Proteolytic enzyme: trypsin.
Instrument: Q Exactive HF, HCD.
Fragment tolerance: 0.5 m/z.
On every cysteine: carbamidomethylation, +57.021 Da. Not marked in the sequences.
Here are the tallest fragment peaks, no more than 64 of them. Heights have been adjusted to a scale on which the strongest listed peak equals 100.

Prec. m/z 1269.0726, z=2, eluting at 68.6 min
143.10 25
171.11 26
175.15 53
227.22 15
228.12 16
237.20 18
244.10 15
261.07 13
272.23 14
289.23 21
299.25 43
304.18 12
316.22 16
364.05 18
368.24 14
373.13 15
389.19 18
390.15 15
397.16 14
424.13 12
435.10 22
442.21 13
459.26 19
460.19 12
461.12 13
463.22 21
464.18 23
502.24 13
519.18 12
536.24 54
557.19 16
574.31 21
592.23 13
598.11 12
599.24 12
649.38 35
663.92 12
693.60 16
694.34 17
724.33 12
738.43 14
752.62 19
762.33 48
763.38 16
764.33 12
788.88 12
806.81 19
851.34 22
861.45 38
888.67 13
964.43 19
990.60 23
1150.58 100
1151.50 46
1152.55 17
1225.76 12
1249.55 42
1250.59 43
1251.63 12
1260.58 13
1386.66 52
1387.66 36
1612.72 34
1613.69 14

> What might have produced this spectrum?
AVQCTSDYPEHVCEVLLTMER [near certain, 99%]

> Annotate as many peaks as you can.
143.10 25 a2
171.11 26 b2
175.15 53 y1
227.22 15 unassigned
228.12 16 unassigned
237.20 18 unassigned
244.10 15 unassigned
261.07 13 unassigned
272.23 14 unassigned
289.23 21 unassigned
299.25 43 b3
304.18 12 y2
316.22 16 unassigned
364.05 18 unassigned
368.24 14 unassigned
373.13 15 unassigned
389.19 18 unassigned
390.15 15 unassigned
397.16 14 unassigned
424.13 12 unassigned
435.10 22 y3
442.21 13 b4-NH3
459.26 19 b4
460.19 12 unassigned
461.12 13 unassigned
463.22 21 unassigned
464.18 23 unassigned
502.24 13 unassigned
519.18 12 y4-NH3
536.24 54 y4
557.19 16 unassigned
574.31 21 unassigned
592.23 13 unassigned
598.11 12 unassigned
599.24 12 unassigned
649.38 35 y5
663.92 12 unassigned
693.60 16 unassigned
694.34 17 b12 2+ or y11 2+
724.33 12 unassigned
738.43 14 unassigned
752.62 19 unassigned
762.33 48 b7
763.38 16 b7 M+1
764.33 12 unassigned
788.88 12 unassigned
806.81 19 unassigned
851.34 22 unassigned
861.45 38 y7
888.67 13 y14 2+ or b15 2+
964.43 19 unassigned
990.60 23 y8
1150.58 100 y9
1151.50 46 unassigned
1152.55 17 unassigned
1225.76 12 unassigned
1249.55 42 y10
1250.59 43 unassigned
1251.63 12 unassigned
1260.58 13 unassigned
1386.66 52 y11
1387.66 36 unassigned
1612.72 34 y13
1613.69 14 y13 M+1

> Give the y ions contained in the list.
y1, y2, y3, y4, y5, y7, y8, y9, y10, y11 and y13.

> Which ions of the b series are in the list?
b2, b3, b4 and b7.

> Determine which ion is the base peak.
Ion: y9. m/z: 1150.58. Corresponds to the last 9 residues (CEVLLTMER), charge 1+.

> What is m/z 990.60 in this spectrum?
The m/z 990.60 peak is y8, meaning the last 8 residues (EVLLTMER), charge 1+.